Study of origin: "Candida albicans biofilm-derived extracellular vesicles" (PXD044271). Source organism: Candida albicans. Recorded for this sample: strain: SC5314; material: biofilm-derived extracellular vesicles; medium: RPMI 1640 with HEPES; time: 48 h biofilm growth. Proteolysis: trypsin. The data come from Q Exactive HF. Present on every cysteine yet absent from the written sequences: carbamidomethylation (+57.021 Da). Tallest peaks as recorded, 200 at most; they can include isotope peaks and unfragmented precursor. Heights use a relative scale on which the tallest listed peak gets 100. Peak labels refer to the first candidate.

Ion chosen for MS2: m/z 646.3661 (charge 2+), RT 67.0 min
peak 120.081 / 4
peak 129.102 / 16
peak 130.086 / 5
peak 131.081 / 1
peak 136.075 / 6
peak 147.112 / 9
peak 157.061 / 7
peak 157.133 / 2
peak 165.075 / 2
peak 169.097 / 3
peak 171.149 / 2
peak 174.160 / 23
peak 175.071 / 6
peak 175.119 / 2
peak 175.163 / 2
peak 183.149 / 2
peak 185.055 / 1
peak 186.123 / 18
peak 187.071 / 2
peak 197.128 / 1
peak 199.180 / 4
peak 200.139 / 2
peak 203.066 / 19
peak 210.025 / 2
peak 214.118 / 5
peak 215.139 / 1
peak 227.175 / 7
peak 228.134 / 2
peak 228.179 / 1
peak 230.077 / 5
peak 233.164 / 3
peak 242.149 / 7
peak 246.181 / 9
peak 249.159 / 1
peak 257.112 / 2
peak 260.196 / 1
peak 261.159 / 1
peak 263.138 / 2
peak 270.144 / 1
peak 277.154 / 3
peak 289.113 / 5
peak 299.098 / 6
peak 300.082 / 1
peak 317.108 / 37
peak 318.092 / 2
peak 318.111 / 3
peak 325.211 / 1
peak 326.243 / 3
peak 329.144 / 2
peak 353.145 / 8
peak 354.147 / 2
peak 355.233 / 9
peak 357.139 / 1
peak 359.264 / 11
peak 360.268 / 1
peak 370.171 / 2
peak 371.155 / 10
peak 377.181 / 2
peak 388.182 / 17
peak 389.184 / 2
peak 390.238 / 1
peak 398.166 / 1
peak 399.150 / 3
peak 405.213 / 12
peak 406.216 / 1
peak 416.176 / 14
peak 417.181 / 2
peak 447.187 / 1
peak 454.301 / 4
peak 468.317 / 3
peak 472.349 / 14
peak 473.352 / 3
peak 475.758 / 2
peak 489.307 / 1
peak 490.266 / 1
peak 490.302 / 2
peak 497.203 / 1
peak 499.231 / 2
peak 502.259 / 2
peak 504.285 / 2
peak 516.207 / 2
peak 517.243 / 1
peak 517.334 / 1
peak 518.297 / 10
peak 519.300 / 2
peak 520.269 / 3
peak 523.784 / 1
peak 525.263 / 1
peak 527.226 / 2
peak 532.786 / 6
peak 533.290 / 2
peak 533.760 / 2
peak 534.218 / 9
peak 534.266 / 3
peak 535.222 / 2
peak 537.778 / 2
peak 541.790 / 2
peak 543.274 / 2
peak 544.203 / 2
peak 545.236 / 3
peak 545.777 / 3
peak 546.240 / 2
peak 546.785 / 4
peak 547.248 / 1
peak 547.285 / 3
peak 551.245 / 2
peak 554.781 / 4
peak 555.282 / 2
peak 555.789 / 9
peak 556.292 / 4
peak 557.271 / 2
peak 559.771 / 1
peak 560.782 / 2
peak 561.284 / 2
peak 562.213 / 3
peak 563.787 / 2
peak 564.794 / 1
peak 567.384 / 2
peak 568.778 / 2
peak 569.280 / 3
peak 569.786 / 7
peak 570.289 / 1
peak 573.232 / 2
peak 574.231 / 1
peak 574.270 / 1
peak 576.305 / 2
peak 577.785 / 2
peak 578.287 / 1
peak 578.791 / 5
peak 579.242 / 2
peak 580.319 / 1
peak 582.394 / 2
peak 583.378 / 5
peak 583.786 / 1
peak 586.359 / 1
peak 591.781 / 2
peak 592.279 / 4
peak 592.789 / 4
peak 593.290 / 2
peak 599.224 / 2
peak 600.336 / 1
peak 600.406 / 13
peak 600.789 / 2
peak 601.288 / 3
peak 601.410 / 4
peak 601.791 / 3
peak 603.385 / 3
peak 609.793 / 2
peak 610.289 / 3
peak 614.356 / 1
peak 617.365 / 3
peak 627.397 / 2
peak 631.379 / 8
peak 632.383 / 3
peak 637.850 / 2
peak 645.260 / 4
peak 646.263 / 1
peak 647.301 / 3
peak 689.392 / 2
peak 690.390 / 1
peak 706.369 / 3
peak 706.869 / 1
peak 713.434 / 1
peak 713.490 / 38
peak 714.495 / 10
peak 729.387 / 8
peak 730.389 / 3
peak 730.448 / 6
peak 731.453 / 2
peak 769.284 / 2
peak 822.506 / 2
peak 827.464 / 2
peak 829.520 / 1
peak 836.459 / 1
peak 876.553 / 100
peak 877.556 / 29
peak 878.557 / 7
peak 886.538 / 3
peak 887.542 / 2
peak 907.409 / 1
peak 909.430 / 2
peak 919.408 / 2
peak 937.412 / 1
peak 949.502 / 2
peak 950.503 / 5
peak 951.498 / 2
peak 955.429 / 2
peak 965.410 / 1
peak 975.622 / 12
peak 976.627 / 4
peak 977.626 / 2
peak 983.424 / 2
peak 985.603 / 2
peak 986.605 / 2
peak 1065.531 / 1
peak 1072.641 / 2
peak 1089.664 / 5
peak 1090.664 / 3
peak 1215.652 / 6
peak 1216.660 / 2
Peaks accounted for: 147.112: y1+; 246.181: y2+; 359.264: y3+; 472.349: y4+; 600.406: y5+; 713.490: y6+; 876.553: y7+; 975.622: y8+; 1089.664: y9+; 203.066: b2+; 317.108: b3+; 416.176: b4+; 579.242: b5+; 129.102: y1-H2O+; 130.086: y1-NH3+; 583.378: y5-NH3+; 1072.641: y9-NH3+; 185.055: b2-H2O+; 299.098: b3-H2O+; 300.082: b3-NH3+; 398.166: b4-H2O+; 399.150: b4-NH3+; 562.213: b5-NH3+; 175.071: a2+; 289.113: a3+; 388.182: a4+; 551.245: a5+; 637.850: p-NH3++; 186.123: int. NV-CO; 199.180: int. LL-CO; 214.118: int. NV; 227.175: int. LL; 230.077: int. DN; 242.149: int. LQ; 249.159: int. YL-CO; 263.138: int. VY; 277.154: int. YL; 326.243: int. LLV; 329.144: int. DNV; 355.233: int. LQL; 377.181: int. NVY; 405.213: int. YLQ; 454.301: int. QLLV; 468.317: int. LQLL; 490.266: int. NVYL; 518.297: int. YLQL; 136.075: immonium Y; 228.179: int. LL M+1; 318.111: b3+ M+1; 360.268: y3+ M+1; 389.184: a4+ M+1; 406.216: int. YLQ M+1; 417.181: b4+ M+1; 473.352: y4+ M+1; 519.300: int. YLQL M+1; 601.410: y5+ M+1; 714.495: y6+ M+1; 877.556: y7+ M+1; 878.557: y7+ M+2; 976.627: y8+ M+1; 977.626: y8+ M+2; 1090.664: y9+ M+1
Match: SDNVYLQLLVK
Reliability: 99%
Theoretical neutral mass: 1290.7184 Da | Precursor error: -0.5 ppm | Share of listed intensity explained: 60% | Bonds covered: 9 of 10 | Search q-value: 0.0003 | Species: Candida albicans